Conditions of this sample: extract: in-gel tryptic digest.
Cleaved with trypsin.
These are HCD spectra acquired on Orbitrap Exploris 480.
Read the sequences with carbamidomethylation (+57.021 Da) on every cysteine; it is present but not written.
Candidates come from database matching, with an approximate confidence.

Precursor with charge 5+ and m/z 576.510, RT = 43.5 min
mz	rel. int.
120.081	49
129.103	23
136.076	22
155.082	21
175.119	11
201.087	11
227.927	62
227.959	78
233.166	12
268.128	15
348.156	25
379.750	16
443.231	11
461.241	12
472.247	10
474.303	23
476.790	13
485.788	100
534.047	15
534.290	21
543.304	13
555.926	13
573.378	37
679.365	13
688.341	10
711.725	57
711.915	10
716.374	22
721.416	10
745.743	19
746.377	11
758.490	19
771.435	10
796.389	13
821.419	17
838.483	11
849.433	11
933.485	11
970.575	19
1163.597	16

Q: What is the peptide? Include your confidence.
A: EAFLPSTPGLGMHVEVKDPDGKVVLSR, probability 99%

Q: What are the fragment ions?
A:
immonium F 120.08
int PG 155.08
y1 175.12
b2 201.09
b3 348.16
y7(2+) 379.75
b4-18 443.23
b4 461.24
y4 474.30
y9-18(2+) 476.79
y9(2+) 485.79
y10-18(2+) 534.29
y10(2+) 543.30
y5 573.38
y19(3+) 679.37
y20(3+) 711.73
y13(2+) 721.42
b7 746.38
y7 758.49
y17(2+) 933.49
y9 970.58

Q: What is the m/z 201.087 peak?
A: At m/z 201.087 the ion is b2, which denotes the first 2 residues (EA), charge 1+.

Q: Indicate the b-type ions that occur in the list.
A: b2, b3, b4 and b7.